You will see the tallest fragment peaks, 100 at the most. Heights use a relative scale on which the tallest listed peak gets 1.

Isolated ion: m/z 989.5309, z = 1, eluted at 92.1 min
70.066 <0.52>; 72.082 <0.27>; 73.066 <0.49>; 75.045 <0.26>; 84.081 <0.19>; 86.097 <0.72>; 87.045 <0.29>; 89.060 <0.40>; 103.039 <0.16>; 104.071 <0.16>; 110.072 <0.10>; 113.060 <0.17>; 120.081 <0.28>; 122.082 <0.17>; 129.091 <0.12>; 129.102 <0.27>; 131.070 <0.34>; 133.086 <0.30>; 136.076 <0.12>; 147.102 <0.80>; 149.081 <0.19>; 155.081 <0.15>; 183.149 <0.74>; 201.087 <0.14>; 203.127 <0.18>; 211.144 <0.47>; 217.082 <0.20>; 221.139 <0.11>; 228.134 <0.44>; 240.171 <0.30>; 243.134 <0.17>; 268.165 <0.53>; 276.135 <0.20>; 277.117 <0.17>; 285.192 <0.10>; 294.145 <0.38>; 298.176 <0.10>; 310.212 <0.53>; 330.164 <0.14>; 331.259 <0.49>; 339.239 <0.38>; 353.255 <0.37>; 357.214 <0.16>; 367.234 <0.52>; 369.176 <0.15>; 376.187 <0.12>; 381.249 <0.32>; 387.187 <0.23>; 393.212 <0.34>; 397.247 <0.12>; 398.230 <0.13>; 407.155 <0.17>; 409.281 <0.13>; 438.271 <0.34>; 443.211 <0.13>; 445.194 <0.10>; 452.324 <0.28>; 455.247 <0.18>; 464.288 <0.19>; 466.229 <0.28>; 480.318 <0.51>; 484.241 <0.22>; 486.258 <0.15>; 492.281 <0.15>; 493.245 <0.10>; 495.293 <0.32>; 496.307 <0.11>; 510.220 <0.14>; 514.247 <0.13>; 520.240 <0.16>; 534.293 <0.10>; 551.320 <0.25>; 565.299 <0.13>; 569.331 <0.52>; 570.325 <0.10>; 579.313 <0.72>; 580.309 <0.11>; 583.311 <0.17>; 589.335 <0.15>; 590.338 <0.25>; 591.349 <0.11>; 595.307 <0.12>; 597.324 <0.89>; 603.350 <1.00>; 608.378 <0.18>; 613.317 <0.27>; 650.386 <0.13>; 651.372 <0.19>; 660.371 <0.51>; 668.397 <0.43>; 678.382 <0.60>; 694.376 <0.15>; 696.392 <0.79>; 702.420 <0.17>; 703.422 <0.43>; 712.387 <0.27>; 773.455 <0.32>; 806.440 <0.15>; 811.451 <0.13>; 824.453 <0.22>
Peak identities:
mz,ion
294.145,y2 +QF
393.212,y3 +V
603.350,y5 +PI
660.371,y6 +G
773.455,y7 +L
217.082,b2 +SE
330.164,b3 +L
387.187,b4 +G
484.241,b5 +P
597.324,b6 +I
696.392,b7 +V
824.453,b8 +Q
276.135,y2-18
369.176,b4-18
466.229,b5-18
579.313,b6-18
678.382,b7-18
806.440,b8-18
569.331,a6
668.397,a7
268.165,int(LGP)
310.212,int(PIV)
367.234,int(GPIV)
381.249,int(LGPI)
438.271,int(PIVQ)
70.066,imm P
72.082,imm V
86.097,imm L/I
120.081,imm F
Sequence: SELGPIVQF
Chance of being right: 0.99
Next best: none in contention
PTMs: none
Chemical formula: C46H72N10O14
Backbone bonds with an ion: 7 of 8
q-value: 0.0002
Protein: Metaxin-2 (MTX2, O75431)
Position in protein: 83-91
Taxon: Homo sapiens
Measured neutral mass: 988.524 Da
Residues the ladder does not order: S1-E2

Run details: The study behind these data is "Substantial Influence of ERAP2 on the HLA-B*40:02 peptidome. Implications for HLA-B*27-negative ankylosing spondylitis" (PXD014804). Organism(s): Homo sapiens. Sample conditions: strain: HMy2.C1R transfected with HLA-B*40:02; material: B lymphoblastoid cells; extract: HLA class I-bound peptides (W6/32 immunoaffinity, acid elution). Protease digestion: not performed. Fragment spectra were generated by HCD and measured on Q Exactive.